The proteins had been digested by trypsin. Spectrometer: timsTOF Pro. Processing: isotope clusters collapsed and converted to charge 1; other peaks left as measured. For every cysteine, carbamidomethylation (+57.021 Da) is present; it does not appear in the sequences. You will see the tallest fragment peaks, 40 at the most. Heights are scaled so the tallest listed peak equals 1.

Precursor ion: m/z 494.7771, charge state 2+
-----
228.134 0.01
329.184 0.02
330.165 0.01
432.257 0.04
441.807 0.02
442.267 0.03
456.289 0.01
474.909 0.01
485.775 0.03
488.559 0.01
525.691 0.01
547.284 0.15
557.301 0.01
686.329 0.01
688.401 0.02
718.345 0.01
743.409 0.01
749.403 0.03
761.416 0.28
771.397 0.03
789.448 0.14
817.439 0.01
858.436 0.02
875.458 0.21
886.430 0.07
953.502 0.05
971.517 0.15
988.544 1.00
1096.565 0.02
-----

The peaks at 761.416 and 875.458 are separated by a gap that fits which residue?
Spacing 114.042 -> asparagine (N), residue mass 114.043.

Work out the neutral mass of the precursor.
Result 987.540 Da; calc: (m/z − 1.00728) × 2.

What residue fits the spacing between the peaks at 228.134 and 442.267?
Observed difference: 214.133. Matching residue: lysine (K) with hydroxyisobutyrylation. Residue mass: 214.132.

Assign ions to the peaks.
b2 228.134; y4 432.257; b3 442.267; parent-H2O++ 485.775; y5 547.284; y6-H2O 743.409; y6 761.416; y7-NH3 858.436; y7 875.458; parent 988.544

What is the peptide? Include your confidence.
LNK[+86.0368]DGSLR (90%)

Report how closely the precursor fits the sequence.
Error in ppm: +4.8 (calculated m/z 494.7747).

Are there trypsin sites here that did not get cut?
No.